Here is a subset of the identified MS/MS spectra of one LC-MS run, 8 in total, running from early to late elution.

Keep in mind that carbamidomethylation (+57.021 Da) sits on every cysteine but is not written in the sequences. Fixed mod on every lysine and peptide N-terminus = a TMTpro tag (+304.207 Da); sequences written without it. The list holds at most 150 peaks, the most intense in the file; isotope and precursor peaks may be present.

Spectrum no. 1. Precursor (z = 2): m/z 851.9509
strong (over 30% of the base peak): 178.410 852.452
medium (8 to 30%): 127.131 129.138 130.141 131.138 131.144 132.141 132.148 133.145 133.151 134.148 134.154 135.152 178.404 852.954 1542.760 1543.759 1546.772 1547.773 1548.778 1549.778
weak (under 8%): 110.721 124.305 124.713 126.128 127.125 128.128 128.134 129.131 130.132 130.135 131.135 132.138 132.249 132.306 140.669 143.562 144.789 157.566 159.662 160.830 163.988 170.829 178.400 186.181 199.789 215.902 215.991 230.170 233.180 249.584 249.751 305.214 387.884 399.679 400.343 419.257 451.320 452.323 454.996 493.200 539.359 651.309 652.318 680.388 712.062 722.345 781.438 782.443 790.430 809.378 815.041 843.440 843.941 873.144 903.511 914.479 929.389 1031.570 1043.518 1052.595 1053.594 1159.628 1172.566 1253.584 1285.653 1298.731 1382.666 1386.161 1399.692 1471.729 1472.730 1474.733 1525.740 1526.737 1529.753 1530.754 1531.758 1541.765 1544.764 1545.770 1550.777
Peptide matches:
* CADASITNDK	90%
Cleavages seen: 6 of 9
Source protein: Endogenous retroviral envelope protein HEMO (ERVMER34-1, Q9H9K5)
Position in protein: 262-271
Residues the ladder does not order: C1-D3, N8-D9
Labelled peaks: 131.138: reporter; 134.154: reporter; 132.148: reporter; 129.138: reporter; 133.145: reporter; 130.141: reporter; 134.148: reporter; 132.141: reporter; 131.144: reporter; 127.131: reporter; 135.152: reporter; 133.151: reporter; 127.125: reporter; 128.128: reporter; 128.134: reporter; 129.131: reporter; 126.128: reporter; 130.135: reporter; 451.320: y1; 651.309: b3; 305.214: tag ion; 680.388: y3; 1052.595: y7; 1053.594: y7 isotope; 722.345: b4; 781.438: y4; 843.440: precursor-NH3++; 452.323: y1 isotope; 652.318: b3 isotope; 809.378: b5; 132.138: reporter; 130.132: reporter; 131.135: reporter

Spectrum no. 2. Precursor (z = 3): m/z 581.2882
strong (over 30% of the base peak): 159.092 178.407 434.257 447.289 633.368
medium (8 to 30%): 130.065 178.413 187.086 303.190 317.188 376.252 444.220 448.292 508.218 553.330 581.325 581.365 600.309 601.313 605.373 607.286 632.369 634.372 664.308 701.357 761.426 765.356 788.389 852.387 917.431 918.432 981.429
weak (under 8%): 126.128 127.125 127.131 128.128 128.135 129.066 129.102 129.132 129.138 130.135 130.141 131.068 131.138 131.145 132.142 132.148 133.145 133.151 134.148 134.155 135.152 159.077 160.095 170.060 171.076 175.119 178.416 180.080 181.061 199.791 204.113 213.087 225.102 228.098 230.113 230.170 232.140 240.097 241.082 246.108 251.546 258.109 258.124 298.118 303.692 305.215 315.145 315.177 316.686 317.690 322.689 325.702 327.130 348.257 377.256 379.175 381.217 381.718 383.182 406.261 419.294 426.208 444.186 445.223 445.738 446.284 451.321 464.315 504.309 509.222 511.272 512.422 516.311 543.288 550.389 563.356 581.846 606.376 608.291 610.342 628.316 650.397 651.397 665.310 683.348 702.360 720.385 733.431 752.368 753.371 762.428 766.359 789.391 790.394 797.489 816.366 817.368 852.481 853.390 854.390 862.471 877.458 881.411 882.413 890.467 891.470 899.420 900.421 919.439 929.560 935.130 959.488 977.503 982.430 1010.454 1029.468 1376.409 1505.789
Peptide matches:
* AAWQESTGVEM[+15.9949]GR	99%
Cleavages seen: 12 of 12
Source protein: Insulin receptor substrate 1 (IRS1, P35568)
Position in protein: 952-964
Residues the ladder does not order: none
Labelled peaks: 447.289: b2; 159.092: immonium W; 633.368: b3; 600.309: y6-CH4SO; 376.252: b1; 788.389: y8-CH4SO; 664.308: y6; 917.431: y9-CH4SO; 701.357: y7-CH4SO; 634.372: b3 isotope; 508.218: y4; 761.426: b4; 852.387: y8; 448.292: b2 isotope; 605.373: a3; 601.313: y6-CH4SO isotope; 444.220: y4-CH4SO; 981.429: y9; 918.432: y9-CH4SO isotope; 765.356: y7; 607.286: y5; 890.467: b5; 789.391: y8-CH4SO isotope; 665.310: y6 isotope; 853.390: y8 isotope; 258.109: QE internal; 379.175: y3; 702.360: y7-CH4SO isotope; 762.428: b4 isotope; 129.132: reporter; 419.294: a2; 128.135: reporter; 315.145: WQ internal; 133.145: reporter; 127.131: reporter; 130.135: reporter; 130.141: reporter; 543.288: y5-CH4SO; 232.140: y2; 982.430: y9 isotope; 131.138: reporter; 606.376: a3 isotope; 315.177: y3-CH4SO; 175.119: y1; 131.145: reporter; 766.359: y7 isotope; 128.128: reporter; 160.095: immonium W isotope; 134.155: reporter; 127.125: reporter; 134.148: reporter; 132.148: reporter; 132.142: reporter; 133.151: reporter; 959.488: b6-H2O; 129.138: reporter; 126.128: reporter; 135.152: reporter; 348.257: a1; 377.256: b1 isotope; 230.113: QE-CO internal; 891.470: b5 isotope; 608.291: y5 isotope; 445.223: y4-CH4SO isotope; 240.097: QE-H2O internal; 509.222: y4 isotope; 305.215: tag ion; 854.390: y8 2nd isotope; 258.124: AW internal; 228.098: STG-H2O internal; 444.186: WQE internal; 862.471: a5; 790.394: y8-CH4SO 2nd isotope; 733.431: a4; 919.439: y9-CH4SO 2nd isotope; 159.077: TG internal; 977.503: b6; 246.108: STG internal; 383.182: y7++

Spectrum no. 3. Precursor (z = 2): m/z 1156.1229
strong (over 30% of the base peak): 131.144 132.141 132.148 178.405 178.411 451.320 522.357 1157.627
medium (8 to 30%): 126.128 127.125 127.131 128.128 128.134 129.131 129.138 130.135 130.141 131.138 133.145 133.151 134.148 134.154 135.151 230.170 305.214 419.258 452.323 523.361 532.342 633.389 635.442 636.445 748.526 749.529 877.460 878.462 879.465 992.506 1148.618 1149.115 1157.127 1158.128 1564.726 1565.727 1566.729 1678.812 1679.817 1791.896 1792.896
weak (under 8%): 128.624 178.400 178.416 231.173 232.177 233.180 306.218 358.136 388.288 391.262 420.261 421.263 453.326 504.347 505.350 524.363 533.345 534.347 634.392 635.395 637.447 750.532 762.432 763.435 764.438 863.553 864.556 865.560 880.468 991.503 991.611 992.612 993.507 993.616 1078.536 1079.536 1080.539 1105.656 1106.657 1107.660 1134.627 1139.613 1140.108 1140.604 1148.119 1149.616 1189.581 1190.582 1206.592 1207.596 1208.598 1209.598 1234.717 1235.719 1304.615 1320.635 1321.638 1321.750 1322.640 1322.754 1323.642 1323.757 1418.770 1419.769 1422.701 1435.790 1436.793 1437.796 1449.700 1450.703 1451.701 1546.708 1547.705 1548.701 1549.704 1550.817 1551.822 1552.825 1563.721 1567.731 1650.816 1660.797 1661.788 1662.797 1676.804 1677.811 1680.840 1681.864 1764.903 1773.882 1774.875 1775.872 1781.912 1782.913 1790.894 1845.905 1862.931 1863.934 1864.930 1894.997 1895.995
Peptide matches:
* NLTEDNSQNQDLIAK	99%
Cleavages seen: 14 of 14
Source protein: Ataxin-10 (ATXN10, Q9UBB4)
Position in protein: 424-438
Residues the ladder does not order: none
Labelled peaks: 522.357: y2; 451.320: y1; 131.144: reporter; 132.141: reporter; 132.148: reporter; 128.134: reporter; 129.131: reporter; 133.151: reporter; 127.131: reporter; 129.138: reporter; 131.138: reporter; 133.145: reporter; 130.141: reporter; 128.128: reporter; 134.148: reporter; 130.135: reporter; 127.125: reporter; 523.361: y2 isotope; 134.154: reporter; 126.128: reporter; 135.151: reporter; 419.258: b1; 452.323: y1 isotope; 532.342: b2; 877.460: b5; 635.442: y3; 748.526: y4; 305.214: tag ion; 633.389: b3; 762.432: b4; 420.261: b1 isotope; 533.345: b2 isotope; 634.392: b3 isotope; 524.363: y2 2nd isotope; 763.435: b4 isotope; 991.503: b6; 504.347: a2; 863.553: y5; 764.438: b4 2nd isotope; 453.326: y1 2nd isotope; 1078.536: b7; 635.395: b3 2nd isotope; 1563.721: b11; 1206.592: b8; 991.611: y6; 421.263: b1 2nd isotope; 534.347: b2 2nd isotope; 1320.635: b9; 306.218: tag ion isotope; 391.262: a1; 1546.708: b11-NH3; 1676.804: b12; 358.136: NQD internal; 1105.656: y7

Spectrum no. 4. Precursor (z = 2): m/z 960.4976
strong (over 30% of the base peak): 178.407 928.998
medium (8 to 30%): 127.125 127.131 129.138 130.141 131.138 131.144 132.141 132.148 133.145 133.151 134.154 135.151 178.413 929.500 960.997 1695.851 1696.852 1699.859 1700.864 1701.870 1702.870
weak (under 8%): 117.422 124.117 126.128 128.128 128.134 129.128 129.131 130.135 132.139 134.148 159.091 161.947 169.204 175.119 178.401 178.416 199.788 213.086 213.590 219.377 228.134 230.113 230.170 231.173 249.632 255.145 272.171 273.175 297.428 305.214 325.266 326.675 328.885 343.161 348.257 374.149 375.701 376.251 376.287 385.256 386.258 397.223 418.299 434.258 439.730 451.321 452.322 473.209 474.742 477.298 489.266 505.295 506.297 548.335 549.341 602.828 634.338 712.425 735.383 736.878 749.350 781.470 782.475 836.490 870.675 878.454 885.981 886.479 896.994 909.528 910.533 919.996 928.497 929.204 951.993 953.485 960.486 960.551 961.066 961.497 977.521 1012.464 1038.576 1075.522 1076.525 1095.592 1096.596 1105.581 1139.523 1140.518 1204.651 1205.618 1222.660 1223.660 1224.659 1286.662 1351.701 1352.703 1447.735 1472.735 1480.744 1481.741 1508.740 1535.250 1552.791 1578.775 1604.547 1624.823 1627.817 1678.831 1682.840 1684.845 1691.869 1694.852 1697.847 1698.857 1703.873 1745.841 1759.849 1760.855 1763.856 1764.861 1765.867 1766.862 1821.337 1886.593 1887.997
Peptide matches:
* AEETM[+15.9949]EQPLWIPR	90%
Cleavages seen: 10 of 12
Source protein: Platelet-activating factor acetylhydrolase 2, cytoplasmic (PAFAH2, Q99487)
Position in protein: 43-55
Residues the ladder does not order: P8-W10
Labelled peaks: 132.148: reporter; 130.141: reporter; 133.151: reporter; 129.138: reporter; 132.141: reporter; 131.138: reporter; 135.151: reporter; 127.125: reporter; 131.144: reporter; 133.145: reporter; 134.154: reporter; 127.131: reporter; 134.148: reporter; 129.131: reporter; 128.134: reporter; 928.497: precursor-CH4SO++; 128.128: reporter; 130.135: reporter; 126.128: reporter; 272.171: y2; 505.295: b2; 376.251: b1; 1075.522: b7-CH4SO; 909.528: y7; 910.533: y7 isotope; 1352.703: y11-CH4SO isotope; 385.256: y3; 1351.701: y11-CH4SO; 255.145: y2-NH3; 1076.525: b7-CH4SO isotope; 305.214: tag ion; 781.470: y6; 1139.523: b7; 159.091: immonium W; 634.338: b3; 1222.660: y10-CH4SO; 386.258: y3 isotope; 1480.744: y12-CH4SO; 506.297: b2 isotope; 1038.576: y8; 1286.662: y10; 273.175: y2 isotope; 782.475: y6 isotope; 348.257: a1; 735.383: b4; 477.298: a2; 175.119: y1; 132.139: reporter; 129.128: reporter

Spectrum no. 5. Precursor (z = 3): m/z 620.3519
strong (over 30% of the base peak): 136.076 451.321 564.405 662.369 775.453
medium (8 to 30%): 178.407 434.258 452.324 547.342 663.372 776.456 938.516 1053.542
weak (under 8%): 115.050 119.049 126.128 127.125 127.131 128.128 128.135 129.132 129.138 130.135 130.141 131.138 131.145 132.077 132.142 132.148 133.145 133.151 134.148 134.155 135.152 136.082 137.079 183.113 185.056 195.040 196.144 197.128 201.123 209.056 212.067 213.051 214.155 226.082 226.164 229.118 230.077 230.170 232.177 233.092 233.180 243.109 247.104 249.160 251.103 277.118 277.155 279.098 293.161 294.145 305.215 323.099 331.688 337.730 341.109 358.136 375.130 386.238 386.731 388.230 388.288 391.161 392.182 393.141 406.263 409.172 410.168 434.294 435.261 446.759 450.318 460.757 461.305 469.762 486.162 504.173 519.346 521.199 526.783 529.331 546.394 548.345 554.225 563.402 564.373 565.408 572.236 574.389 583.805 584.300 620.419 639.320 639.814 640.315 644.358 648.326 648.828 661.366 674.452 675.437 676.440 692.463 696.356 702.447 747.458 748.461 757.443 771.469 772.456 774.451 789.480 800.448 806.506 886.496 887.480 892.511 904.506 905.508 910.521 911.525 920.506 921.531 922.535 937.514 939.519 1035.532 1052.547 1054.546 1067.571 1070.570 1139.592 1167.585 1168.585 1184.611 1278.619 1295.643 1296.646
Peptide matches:
* ELDLYDNQIK	99%
Cleavages seen: 9 of 9
Source protein: Protein phosphatase 1 regulatory subunit 7 (PPP1R7, Q15435)
Position in protein: 124-133
Residues the ladder does not order: none
Labelled peaks: 451.321: y1; 662.369: b3; 775.453: b4; 136.076: immonium Y; 564.405: y2; 1053.542: b6; 938.516: b5; 776.456: b4 isotope; 434.258: b1; 663.372: b3 isotope; 547.342: b2; 452.324: y1 isotope; 279.098: YD internal; 133.145: reporter; 129.132: reporter; 131.138: reporter; 130.135: reporter; 132.142: reporter; 133.151: reporter; 128.128: reporter; 127.131: reporter; 128.135: reporter; 127.125: reporter; 132.148: reporter; 675.437: y3-NH3; 129.138: reporter; 1167.585: b7; 134.148: reporter; 126.128: reporter; 130.141: reporter; 747.458: a4; 131.145: reporter; 1054.546: b6 isotope; 910.521: a5; 135.152: reporter; 565.408: y2 isotope; 134.155: reporter; 230.077: DN internal; 692.463: y3; 243.109: NQ internal; 305.215: tag ion; 904.506: y5-NH3; 939.519: b5 isotope; 393.141: YDN internal; 921.531: y5; 358.136: DNQ internal; 806.506: y4; 1295.643: b8; 757.443: b4-H2O; 789.480: y4-NH3; 392.182: DLY internal; 137.079: immonium Y isotope; 1168.585: b7 isotope; 249.160: LY-CO internal; 1278.619: b8-NH3; 229.118: LD internal; 406.263: a1; 644.358: b3-H2O; 920.506: b5-H2O; 251.103: YD-CO internal; 1035.532: b6-H2O; 911.525: a5 isotope; 521.199: YDNQ internal; 748.461: a4 isotope; 201.123: LD-CO internal; 548.345: b2 isotope; 277.155: LY internal; 519.346: a2; 1139.592: a7; 435.261: b1 isotope; 922.535: y5 isotope; 546.394: y2-H2O; 676.440: y3-NH3 isotope; 226.164: y1++; 1296.646: b8 isotope; 529.331: b2-H2O; 674.452: y3-H2O; 905.508: y5-NH3 isotope; 1067.571: y6-NH3; 434.294: y1-NH3

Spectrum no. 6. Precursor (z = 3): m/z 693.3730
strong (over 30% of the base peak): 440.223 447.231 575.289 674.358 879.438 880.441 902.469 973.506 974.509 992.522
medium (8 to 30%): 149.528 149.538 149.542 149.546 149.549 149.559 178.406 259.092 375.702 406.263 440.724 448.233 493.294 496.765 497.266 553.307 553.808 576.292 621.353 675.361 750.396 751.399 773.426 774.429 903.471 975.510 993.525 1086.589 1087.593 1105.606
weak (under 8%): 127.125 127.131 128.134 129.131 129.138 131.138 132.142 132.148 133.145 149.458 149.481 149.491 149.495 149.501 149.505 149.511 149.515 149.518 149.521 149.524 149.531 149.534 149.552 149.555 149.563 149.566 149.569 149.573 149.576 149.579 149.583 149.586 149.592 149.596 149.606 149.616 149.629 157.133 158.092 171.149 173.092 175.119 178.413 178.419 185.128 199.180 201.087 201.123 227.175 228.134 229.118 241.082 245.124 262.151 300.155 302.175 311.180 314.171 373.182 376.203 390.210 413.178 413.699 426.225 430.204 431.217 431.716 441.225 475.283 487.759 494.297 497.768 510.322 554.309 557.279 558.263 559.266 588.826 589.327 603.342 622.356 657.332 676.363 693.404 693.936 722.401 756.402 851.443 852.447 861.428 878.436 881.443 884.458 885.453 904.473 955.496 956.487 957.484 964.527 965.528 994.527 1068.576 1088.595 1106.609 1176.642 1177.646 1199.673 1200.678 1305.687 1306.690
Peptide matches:
* TSQEELLAEVVQGQSR	99%
Cleavages seen: 15 of 15
Source protein: Zinc finger CCCH domain-containing protein 14 (ZC3H14, Q6PJT7)
Position in protein: 389-404
Residues the ladder does not order: none
Labelled peaks: 879.438: b5; 992.522: b6; 973.506: y9; 674.358: y6; 880.441: b5 isotope; 902.469: y8; 974.509: y9 isotope; 447.231: y4; 575.289: y5; 773.426: y7; 993.525: b6 isotope; 621.353: b3; 750.396: b4; 903.471: y8 isotope; 1086.589: y10; 675.361: y6 isotope; 1087.593: y10 isotope; 774.429: y7 isotope; 751.399: b4 isotope; 576.292: y5 isotope; 406.263: b1; 1105.606: b7; 259.092: EE internal; 493.294: b2; 975.510: y9 2nd isotope; 448.233: y4 isotope; 201.087: AE internal; 558.263: y5-NH3; 241.082: EE-H2O internal; 262.151: y2; 622.356: b3 isotope; 175.119: y1; 1106.609: b7 isotope; 881.443: b5 2nd isotope; 851.443: a5; 314.171: LAE internal; 185.128: LA internal; 1306.690: b9 isotope; 964.527: a6; 300.155: AEV internal; 390.210: y3; 994.527: b6 2nd isotope; 1088.595: y10 2nd isotope; 1200.678: y11 isotope; 904.473: y8 2nd isotope; 1199.673: y11; 884.458: y8-H2O; 1305.687: b9; 430.204: y4-NH3; 475.283: b2-H2O; 1177.646: b8 isotope; 245.124: y2-NH3; 1176.642: b8; 157.133: LA-CO internal; 603.342: b3-H2O; 199.180: LL-CO internal; 557.279: y5-H2O; 229.118: EV internal; 956.487: y9-NH3; 201.123: EV-CO internal; 955.496: y9-H2O; 158.092: y1-NH3; 173.092: AE-CO internal; 227.175: LL internal; 657.332: y6-NH3; 133.145: reporter; 559.266: y5-NH3 isotope; 127.131: reporter; 957.484: y9-NH3 isotope; 861.428: b5-H2O; 722.401: a4; 132.148: reporter; 132.142: reporter; 131.138: reporter; 228.134: VQ internal; 373.182: y3-NH3; 1068.576: y10-H2O; 852.447: a5 isotope; 756.402: y7-NH3; 965.528: a6 isotope; 676.363: y6 2nd isotope; 127.125: reporter; 129.131: reporter; 129.138: reporter; 494.297: b2 isotope; 128.134: reporter

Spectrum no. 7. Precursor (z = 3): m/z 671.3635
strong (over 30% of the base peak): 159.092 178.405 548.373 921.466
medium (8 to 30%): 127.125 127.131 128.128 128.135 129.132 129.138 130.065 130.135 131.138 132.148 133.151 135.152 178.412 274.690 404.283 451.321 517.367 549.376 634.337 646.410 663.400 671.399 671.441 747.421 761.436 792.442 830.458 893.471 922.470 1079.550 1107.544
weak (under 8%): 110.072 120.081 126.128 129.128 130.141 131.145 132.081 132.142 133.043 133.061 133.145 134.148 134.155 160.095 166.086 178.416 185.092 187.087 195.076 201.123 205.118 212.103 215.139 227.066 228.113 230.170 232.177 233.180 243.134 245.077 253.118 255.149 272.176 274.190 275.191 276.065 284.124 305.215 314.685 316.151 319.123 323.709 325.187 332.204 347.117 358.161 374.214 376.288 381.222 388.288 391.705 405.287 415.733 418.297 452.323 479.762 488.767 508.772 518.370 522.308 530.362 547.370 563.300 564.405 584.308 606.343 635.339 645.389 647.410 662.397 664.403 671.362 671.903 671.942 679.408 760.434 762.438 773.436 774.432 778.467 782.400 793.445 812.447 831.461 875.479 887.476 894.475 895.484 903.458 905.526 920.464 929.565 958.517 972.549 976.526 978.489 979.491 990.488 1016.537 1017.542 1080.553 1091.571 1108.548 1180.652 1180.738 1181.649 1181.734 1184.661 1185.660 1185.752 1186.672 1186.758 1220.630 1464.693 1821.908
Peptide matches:
* VLEDCWIEDPK	99%
Cleavages seen: 10 of 10
Source protein: PAS domain-containing serine/threonine-protein kinase (PASK, Q96RG2)
Position in protein: 1035-1045
Residues the ladder does not order: none
Labelled peaks: 548.373: y2; 159.092: immonium W; 921.466: b5; 761.436: b4; 274.690: y2++; 451.321: y1; 792.442: y4; 404.283: b1; 1107.544: b6; 922.470: b5 isotope; 646.410: b3; 517.367: b2; 129.132: reporter; 893.471: a5; 663.400: y3; 549.376: y2 isotope; 132.148: reporter; 1079.550: a6; 131.138: reporter; 127.131: reporter; 129.138: reporter; 128.135: reporter; 130.135: reporter; 135.152: reporter; 128.128: reporter; 133.151: reporter; 127.125: reporter; 131.145: reporter; 134.148: reporter; 671.362: precursor+++; 130.141: reporter; 134.155: reporter; 133.145: reporter; 305.215: tag ion; 132.142: reporter; 126.128: reporter; 762.438: b4 isotope; 1108.548: b6 isotope; 358.161: LED internal; 774.432: y4-H2O; 160.095: immonium W isotope; 243.134: LE internal; 133.043: immonium C(cam); 1080.553: a6 isotope; 905.526: y5; 215.139: LE-CO internal; 245.077: ED internal; 894.475: a5 isotope; 793.445: y4 isotope; 275.191: y2++ isotope; 376.288: a1; 452.323: y1 isotope; 227.066: ED-H2O internal; 319.123: CW-CO internal; 1220.630: b7; 518.370: b2 isotope; 332.204: y3++; 276.065: DC internal; 347.117: CW internal; 1464.693: b9; 405.287: b1 isotope; 647.410: b3 isotope; 664.403: y3 isotope; 645.389: y3-H2O; 903.458: b5-H2O; 530.362: y2-H2O; 129.128: reporter

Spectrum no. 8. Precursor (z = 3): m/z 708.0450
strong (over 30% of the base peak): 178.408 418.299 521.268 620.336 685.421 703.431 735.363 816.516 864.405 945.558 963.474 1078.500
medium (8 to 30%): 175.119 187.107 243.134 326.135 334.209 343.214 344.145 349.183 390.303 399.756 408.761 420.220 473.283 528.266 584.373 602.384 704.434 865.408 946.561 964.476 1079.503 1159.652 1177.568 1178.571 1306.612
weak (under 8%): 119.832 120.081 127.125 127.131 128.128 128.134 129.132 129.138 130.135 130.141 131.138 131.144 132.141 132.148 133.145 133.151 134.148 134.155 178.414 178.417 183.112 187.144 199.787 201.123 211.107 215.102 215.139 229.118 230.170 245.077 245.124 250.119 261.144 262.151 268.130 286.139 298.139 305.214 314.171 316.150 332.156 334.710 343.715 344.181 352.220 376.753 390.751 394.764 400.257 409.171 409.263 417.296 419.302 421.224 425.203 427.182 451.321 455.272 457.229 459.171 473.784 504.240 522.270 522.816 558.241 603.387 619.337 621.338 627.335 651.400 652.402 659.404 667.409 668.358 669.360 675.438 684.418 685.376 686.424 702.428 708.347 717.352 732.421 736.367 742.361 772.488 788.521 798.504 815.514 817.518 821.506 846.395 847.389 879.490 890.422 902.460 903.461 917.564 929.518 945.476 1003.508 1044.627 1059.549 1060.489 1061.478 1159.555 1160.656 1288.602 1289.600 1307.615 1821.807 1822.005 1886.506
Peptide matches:
* IPSTLEVDVEDVTASSR	99%
Cleavages seen: 15 of 16
Source protein: Protein THEMIS2 (THEMIS2, Q5TEJ8)
Position in protein: 223-239
Residues the ladder does not order: P2-S3
Labelled peaks: 418.299: b1; 864.405: y8; 703.431: b4; 1078.500: y10; 685.421: b4-H2O; 945.558: b6; 963.474: y9; 735.363: y7; 620.336: y6; 816.516: b5; 521.268: y5; 1177.568: y11; 1079.503: y10 isotope; 865.408: y8 isotope; 420.220: y4; 602.384: b3; 1306.612: y12; 243.134: LE internal; 1159.652: b8; 349.183: y3; 584.373: b3-H2O; 326.135: EVD-H2O internal; 187.107: VD-CO internal; 1178.571: y11 isotope; 704.434: b4 isotope; 946.561: b6 isotope; 344.145: EVD internal; 528.266: PSTLE internal; 390.303: a1; 175.119: y1; 964.476: y9 isotope; 736.367: y7 isotope; 686.424: b4-H2O isotope; 215.102: VD internal; 846.395: y8-H2O; 419.302: b1 isotope; 1060.489: y10-H2O; 262.151: y2; 1307.615: y12 isotope; 621.338: y6 isotope; 817.518: b5 isotope; 305.214: tag ion; 201.123: VT internal; 1044.627: b7; 1160.656: b8 isotope; 798.504: b5-H2O; 332.156: y3-NH3; 215.139: TL internal; 1061.478: y10-NH3; 229.118: EV internal; 183.112: VT-H2O internal; 522.270: y5 isotope; 459.171: DVED internal; 133.145: reporter; 211.107: EV-H2O internal; 131.144: reporter; 675.438: a4; 128.134: reporter; 344.181: TLE internal; 1288.602: y12-H2O; 917.564: a6; 130.135: reporter; 245.124: y2-NH3; 130.141: reporter; 131.138: reporter; 788.521: a5; 316.150: DVT internal; 133.151: reporter; 132.141: reporter; 127.131: reporter; 298.139: DVT-H2O internal; 129.132: reporter; 134.148: reporter; 129.138: reporter; 134.155: reporter; 128.128: reporter; 1159.555: y11-H2O; 627.335: PSTLEV internal; 187.144: TL-CO internal; 245.077: ED internal; 132.148: reporter; 504.240: y5-NH3; 421.224: y4 isotope; 457.229: LEVD internal; 127.125: reporter; 314.171: VDV internal; 268.130: PST-H2O internal; 1289.600: y12-H2O isotope; 603.387: b3 isotope; 286.139: PST internal; 717.352: y7-H2O

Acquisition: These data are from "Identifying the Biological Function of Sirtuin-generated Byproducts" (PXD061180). Species of origin: Homo sapiens. Sample conditions: strain: HCT116; material: cell lysate; extract: soluble fraction after 48-58 °C heat gradient; multiplexed treatments: water control, O-acetyl-ADP-ribose, ADP-ribose, nicotinamide, NAD, AMP (1 mM each). enzyme=trypsin. Recorded with HCD fragmentation (instrument: Orbitrap Fusion Lumos).